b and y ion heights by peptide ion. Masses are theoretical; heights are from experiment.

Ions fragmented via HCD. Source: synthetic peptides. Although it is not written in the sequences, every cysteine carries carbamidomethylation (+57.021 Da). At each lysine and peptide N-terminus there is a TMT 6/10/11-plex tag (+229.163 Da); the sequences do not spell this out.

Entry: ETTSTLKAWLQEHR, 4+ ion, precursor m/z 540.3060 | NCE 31
156.5926	2	y2++
175.1190	10	y1+
285.1432	3	y4++
312.1779	16	y2+
341.6852	8	y5++
359.2128	3	b1+
432.9173	1	y8+++
434.7249	5	y6++
441.2205	15	y3+
460.2605	6	b2+
470.2434	4	y7++
470.6120	1	y9+++
504.2946	4	y10+++
561.3082	12	b3+
569.2791	60	y4+
610.3685	57	b7++
645.8871	100	b8++
648.3402	13	b4+
648.8724	35	y8++
682.3631	55	y5+
705.4144	15	y9++
738.9268	32	b9++
749.3879	23	b5+
755.9382	11	y10++
795.4688	9	b10++
799.4542	7	y11++
859.4981	2	b11++
862.4719	1	b6+
868.4424	19	y6+
924.0194	2	b12++
939.4796	15	y7+

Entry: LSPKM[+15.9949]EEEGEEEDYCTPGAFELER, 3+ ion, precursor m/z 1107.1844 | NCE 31
175.1190	27	y1+
304.1616	5	y2+
343.2543	25	b1+
417.2456	17	y3+
430.2863	19	b2+
442.8021	5	b4++
459.7376	4	y8++
510.2614	2	y9++
516.3198	5	b5++
546.2882	6	y4+
580.8411	11	b6++
645.3624	17	b7++
693.3566	10	y5+
709.8837	31	b8++
738.3944	6	b9++
764.3937	3	y6+
802.9157	23	b10++
821.4152	10	y7+
867.4370	29	b11++
918.4680	100	y8+
931.9583	25	b12++
989.4718	90	b13++
1019.5156	31	y9+
1151.0188	31	b15++
1179.5463	37	y10+
1201.5426	36	b16++
1278.5797	4	b18++
1314.0983	9	b19++
1342.6096	68	y11+
1387.6324	4	b20++
1445.6334	11	y22++
1452.1538	5	b21++
1457.6366	28	y12+
1489.1494	15	y23++
1573.2172	10	b23++
1586.6792	11	y13+
1715.7218	7	y14+
1901.7858	5	y16+

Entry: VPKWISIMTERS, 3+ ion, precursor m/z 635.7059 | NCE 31
106.0499	1	y1+
262.1510	10	y2+
329.2386	45	b1+
392.2783	8	b3++
485.3179	12	b4++
541.8600	20	b5++
585.3760	10	b6++
623.2817	5	y5+
641.9180	15	b7++
707.4382	10	b8++
736.3658	3	y6+
757.9621	7	b9++
788.9396	100	y11++
822.4834	10	b10++
823.3978	12	y7+
936.4819	5	y8+

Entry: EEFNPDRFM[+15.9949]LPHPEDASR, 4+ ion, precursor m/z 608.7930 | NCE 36
175.1190	10	y1+
262.1510	1	y2+
333.1881	18	y3+
337.6588	51	y6++
359.2128	4	b1+
406.1883	2	y7++
448.2150	23	y4+
454.7147	3	y8++
488.2554	12	b2+
491.2419	2	y12+++
559.2774	6	b7++
577.2576	25	y5+
619.3048	10	b13+++
632.8116	6	b8++
635.3238	10	b3+
658.3086	1	y11++
674.3104	100	y6+
700.6613	2	b15+++
706.3293	23	b9++
749.3668	26	b4+
762.8713	25	b10++
811.3693	8	y7+
879.9272	9	b12++
908.4221	6	y8+
961.4465	6	b6+

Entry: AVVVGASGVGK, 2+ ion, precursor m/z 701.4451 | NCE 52
301.2073	100	b1+
376.2757	4	y1+
400.2757	58	b2+
433.2972	8	y2+
499.3441	18	b3+
532.3656	1	y3+
589.3871	1	y4+
598.4125	3	b4+
655.4340	3	b5+
676.4191	1	y5+

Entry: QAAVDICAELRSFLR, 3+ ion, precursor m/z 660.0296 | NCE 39
120.0811	2	imm F
175.1190	52	y1+
288.2030	3	y2+
339.7059	2	y5++
358.2288	23	b1+
396.2480	40	y6++
429.2659	19	b2+
435.2714	3	y3+
496.2878	5	y8++
500.3030	33	b3+
522.3035	14	y4+
576.3032	4	y9++
599.3714	18	b4+
632.8452	100	y10++
678.4045	1	y5+
690.3586	6	y11++
714.3984	88	b5+
728.8926	4	b11++
739.8928	4	y12++
772.4086	4	b12++
775.4114	8	y13++
791.4886	2	y6+
810.9299	16	y14++
827.4824	14	b6+
845.9429	10	b13++
902.4849	12	b14++
987.5131	2	b7+
1058.5502	2	b8+
1187.5928	3	b9+
1264.6831	1	y10+

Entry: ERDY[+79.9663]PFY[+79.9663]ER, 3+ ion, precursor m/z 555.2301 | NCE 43
175.1190	76	y1+
258.1606	18	b2++
304.1616	19	y2+
315.6741	100	b3++
347.6335	1	y4++
359.2128	16	b1+
396.1598	20	y5++
437.1889	36	b4++
485.7153	20	b5++
515.3139	4	b2+
547.1912	36	y3+
559.2495	31	b6++
630.3409	10	b3+
653.2387	3	y8++
680.7643	7	b7++
694.2596	41	y4+
745.2856	6	b8++
791.3124	53	y5+
873.3705	3	b4+
1034.3420	6	y6+
1149.3690	2	y7+

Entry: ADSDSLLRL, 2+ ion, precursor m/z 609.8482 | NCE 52
132.1019	2	y1+
288.2030	24	y2+
301.2073	23	b1+
401.2871	9	y3+
416.2343	44	b2+
503.2663	14	b3+
514.3712	2	y4+
601.4032	15	y5+
618.2932	100	b4+
705.3253	39	b5+
803.4622	3	y7+
818.4093	5	b6+

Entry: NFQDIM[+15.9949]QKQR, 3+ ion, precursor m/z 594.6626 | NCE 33
175.1190	14	y1+
344.2131	10	b1+
394.7506	5	y4++
491.2816	5	b2+
524.8104	100	y6++
619.3401	5	b3+
734.3671	57	b4+
804.4344	5	b9++